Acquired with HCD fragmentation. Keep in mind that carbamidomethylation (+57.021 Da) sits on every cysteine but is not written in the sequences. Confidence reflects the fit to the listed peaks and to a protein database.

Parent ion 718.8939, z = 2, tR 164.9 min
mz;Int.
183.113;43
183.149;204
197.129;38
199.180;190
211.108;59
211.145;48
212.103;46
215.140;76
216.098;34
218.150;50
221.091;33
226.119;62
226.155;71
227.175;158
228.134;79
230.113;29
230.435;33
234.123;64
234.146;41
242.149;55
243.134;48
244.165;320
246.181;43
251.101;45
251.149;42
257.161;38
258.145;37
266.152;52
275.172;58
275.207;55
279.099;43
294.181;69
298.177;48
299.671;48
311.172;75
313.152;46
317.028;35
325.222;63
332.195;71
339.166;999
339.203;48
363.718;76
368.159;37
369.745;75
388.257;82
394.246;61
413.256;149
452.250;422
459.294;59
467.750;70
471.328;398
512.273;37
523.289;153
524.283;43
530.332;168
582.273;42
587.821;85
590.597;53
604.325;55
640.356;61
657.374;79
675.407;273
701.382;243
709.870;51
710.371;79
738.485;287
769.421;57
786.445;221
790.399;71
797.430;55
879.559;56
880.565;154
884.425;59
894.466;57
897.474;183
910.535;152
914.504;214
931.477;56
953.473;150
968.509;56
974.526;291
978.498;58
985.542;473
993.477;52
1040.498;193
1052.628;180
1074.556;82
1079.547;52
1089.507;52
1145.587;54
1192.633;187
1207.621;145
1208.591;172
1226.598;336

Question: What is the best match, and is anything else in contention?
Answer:
1. (pyro)-QVQLAQQQAALQK [99%]

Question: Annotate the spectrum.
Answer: 183.113 a2, 211.108 b2, 257.161 y2-18, 258.145 y2-17, 275.172 y2, 311.172 a3, 339.166 b3, 388.257 y3, 452.250 b4, 459.294 y4, 523.289 b5, 530.332 y5, 769.421 y7-17, 786.445 y7, 897.474 y8-17, 914.504 y8, 968.509 y9-17, 978.498 b9, 985.542 y9, 1145.587 b11-17

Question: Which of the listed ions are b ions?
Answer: b2, b3, b4, b5 and b9.

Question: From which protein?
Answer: Golgi resident protein GCP60 (ACBD3, Q9H3P7), residues 294 to 306.